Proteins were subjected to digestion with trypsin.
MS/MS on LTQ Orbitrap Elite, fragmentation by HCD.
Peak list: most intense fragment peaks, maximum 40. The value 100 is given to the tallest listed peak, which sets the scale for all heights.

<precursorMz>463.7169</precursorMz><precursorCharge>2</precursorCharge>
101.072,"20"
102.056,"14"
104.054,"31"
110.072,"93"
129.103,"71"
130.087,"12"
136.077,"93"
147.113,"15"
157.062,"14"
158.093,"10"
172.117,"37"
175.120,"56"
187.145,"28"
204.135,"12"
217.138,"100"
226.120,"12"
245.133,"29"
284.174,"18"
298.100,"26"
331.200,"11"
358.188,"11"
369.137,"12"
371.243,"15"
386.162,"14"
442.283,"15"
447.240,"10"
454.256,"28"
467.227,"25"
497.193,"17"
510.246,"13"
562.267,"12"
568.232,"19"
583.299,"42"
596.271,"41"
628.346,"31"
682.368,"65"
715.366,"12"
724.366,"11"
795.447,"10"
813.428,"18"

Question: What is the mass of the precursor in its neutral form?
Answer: 925.419 Da, i.e. (m/z − 1.00728) × 2.

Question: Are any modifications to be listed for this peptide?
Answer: None.

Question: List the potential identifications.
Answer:
  SDKEYER: fairly confident

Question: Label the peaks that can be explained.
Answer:
Imm-E	102.056
Imm-Y	136.077
y1-NH3	158.093
y1	175.120
y3	467.227
y4	596.271
y5	724.366

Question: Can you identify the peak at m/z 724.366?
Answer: The ion at m/z 724.366 is y5, corresponding to the last 5 residues (KEYER), charge 1+.